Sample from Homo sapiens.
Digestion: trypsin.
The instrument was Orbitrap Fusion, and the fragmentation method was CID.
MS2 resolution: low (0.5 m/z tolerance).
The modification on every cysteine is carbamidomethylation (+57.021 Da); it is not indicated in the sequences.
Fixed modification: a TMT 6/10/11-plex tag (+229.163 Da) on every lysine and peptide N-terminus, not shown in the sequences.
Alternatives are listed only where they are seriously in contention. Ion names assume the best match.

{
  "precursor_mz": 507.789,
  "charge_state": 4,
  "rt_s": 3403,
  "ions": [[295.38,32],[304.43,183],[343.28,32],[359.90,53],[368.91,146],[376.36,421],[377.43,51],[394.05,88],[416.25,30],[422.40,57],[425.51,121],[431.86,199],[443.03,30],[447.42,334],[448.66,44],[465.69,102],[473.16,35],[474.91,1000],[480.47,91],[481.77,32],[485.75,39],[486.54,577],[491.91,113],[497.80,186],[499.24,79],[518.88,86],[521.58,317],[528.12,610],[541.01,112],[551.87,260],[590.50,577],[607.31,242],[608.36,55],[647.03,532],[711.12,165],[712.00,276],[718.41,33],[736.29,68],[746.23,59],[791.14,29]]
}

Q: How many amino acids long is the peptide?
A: The peptide is 13 residues long.

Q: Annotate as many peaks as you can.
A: y1 +K = 376.36 | y2 +A = 447.42 | y3 +C = 607.31 | y3^2 = 304.43 | y4 +E = 736.29 | y4^2 = 368.91 | y6^2 +VI = 474.91 | b2 +RL = 499.24 | b7^2 = 541.01 | b8^2 +V = 590.50 | b8^3 = 394.05 | b9^2 +I = 647.03 | b9^3 = 431.86 | b11^3 +EC = 528.12 | b12^3 +A = 551.87 | y4-H2O = 718.41 | y1+i = 377.43 | y3+i = 608.36

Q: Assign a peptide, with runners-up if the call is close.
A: RLETHDVVIECAK, 0.99

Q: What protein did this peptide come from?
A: Hamartin (TSC1, Q92574), residues 249 to 261.